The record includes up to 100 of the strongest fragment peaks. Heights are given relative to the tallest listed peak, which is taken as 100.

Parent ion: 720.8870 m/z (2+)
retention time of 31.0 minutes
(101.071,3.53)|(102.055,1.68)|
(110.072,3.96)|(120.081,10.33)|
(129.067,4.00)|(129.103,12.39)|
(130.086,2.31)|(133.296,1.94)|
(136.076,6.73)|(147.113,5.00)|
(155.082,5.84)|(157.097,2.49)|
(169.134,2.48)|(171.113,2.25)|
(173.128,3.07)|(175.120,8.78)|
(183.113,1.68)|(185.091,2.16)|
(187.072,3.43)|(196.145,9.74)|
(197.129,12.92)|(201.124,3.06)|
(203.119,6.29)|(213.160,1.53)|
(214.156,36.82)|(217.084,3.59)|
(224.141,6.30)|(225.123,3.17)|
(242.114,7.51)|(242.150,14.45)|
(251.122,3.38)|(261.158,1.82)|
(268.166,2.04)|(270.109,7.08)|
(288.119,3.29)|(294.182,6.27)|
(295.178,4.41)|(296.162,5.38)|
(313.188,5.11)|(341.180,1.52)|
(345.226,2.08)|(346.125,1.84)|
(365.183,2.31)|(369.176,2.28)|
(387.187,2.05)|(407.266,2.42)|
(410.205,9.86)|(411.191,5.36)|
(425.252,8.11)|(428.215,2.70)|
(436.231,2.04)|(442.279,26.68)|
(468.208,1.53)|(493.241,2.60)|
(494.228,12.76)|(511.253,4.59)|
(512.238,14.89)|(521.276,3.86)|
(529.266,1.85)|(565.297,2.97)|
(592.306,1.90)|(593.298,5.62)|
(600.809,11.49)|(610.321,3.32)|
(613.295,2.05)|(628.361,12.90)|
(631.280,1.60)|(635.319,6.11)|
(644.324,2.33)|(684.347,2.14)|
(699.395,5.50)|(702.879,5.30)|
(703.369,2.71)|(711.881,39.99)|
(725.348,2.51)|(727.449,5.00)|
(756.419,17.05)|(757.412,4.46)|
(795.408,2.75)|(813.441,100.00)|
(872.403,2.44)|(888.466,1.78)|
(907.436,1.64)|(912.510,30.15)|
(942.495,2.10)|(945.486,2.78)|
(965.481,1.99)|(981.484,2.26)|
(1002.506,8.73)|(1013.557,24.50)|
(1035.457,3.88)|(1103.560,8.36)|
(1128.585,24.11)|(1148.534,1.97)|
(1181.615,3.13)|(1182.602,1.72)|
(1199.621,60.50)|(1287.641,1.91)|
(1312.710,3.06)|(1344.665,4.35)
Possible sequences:
* QIADTVGGAWPGLR [very strong]
Formula: C64H101N19O19 | Precursor mass error: +5.1 ppm | Intensity explained: 72% | Protein match: Anaerobic glycerol-3-phosphate dehydrogenase, B subunit, putative (DVU_1939, Q72AQ3) | Residues: 163-176 | Measured neutral mass: 1439.759 Da
Assignments: 101.07 (a1), 129.07 (GA internal), 129.10 (VG-CO internal), 155.08 (PG internal), 157.10 (VG internal), 171.11 (GL internal), 173.13 (TV-CO internal), 175.12 (y1), 183.11 (TV-H2O internal), 187.07 (AD internal), 201.12 (TV internal), 214.16 (a2), 217.08 (DT internal), 224.14 (b2-H2O), 225.12 (b2-NH3), 242.15 (b2), 268.17 (PGL internal), 270.11 (ADT-H2O internal), 288.12 (ADT internal), 295.18 (b3-H2O), 296.16 (b3-NH3), 313.19 (b3), 345.23 (y3), 387.19 (ADTV internal), 410.21 (b4-H2O), 411.19 (b4-NH3), 425.25 (y4-NH3), 428.22 (b4), 442.28 (y4), 511.25 (b5-H2O), 512.24 (b5-NH3), 529.27 (b5), 610.32 (b6-H2O), 628.36 (y5), 699.40 (y6), 711.88 (precursor-H2O 2+), 725.35 (b8-NH3), 756.42 (y7), 795.41 (b9-H2O), 813.44 (y8), 912.51 (y9), 981.48 (b10-H2O), 1013.56 (y10), 1128.59 (y11), 1181.62 (y12-H2O), 1182.60 (y12-NH3), 1199.62 (y12), 1312.71 (y13)

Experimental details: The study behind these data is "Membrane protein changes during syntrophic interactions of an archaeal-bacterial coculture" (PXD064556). Species in the dataset: Nitratidesulfovibrio vulgaris str. Hildenborough and Methanococcus maripaludis S2. Sample conditions: material: whole cells; medium: CCMA medium, anaerobic, 37 °C; time: stationary phase. Peptides were generated by digestion with trypsin. How were the spectra acquired? On Orbitrap Exploris 480, using HCD.